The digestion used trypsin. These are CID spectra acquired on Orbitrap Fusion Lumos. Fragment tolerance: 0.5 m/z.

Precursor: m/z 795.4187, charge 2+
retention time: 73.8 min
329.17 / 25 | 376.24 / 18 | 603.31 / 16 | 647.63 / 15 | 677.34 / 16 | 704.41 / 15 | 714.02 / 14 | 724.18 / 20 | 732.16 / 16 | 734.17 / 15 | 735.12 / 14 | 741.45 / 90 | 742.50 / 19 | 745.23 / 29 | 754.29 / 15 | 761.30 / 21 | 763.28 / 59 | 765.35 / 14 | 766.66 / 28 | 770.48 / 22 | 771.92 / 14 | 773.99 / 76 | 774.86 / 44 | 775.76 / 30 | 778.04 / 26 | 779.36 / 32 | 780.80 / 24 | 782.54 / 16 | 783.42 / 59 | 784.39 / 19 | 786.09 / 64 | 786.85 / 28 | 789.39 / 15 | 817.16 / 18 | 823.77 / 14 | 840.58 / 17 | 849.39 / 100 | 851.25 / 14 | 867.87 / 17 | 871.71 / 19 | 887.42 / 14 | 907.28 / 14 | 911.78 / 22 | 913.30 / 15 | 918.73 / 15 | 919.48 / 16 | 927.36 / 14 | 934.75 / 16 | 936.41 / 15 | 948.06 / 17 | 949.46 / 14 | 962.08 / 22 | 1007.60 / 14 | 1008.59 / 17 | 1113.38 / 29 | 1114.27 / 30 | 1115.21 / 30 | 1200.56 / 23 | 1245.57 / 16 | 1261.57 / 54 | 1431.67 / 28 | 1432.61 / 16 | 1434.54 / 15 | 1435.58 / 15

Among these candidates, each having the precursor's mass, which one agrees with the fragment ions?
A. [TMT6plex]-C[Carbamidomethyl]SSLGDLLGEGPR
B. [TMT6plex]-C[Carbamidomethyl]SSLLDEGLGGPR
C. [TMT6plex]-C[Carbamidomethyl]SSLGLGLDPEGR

Choice A ([TMT6plex]-C[Carbamidomethyl]SSLGDLLGEGPR).

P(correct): 99%
Marked peaks: y3+ at 329.17, y7+ at 741.45, y9+ at 913.30, y12+ at 1200.56, b4+ at 677.34, b6+ at 849.39, b10+ at 1261.57, parent-H2O++ at 786.09, y7+ isotope at 742.50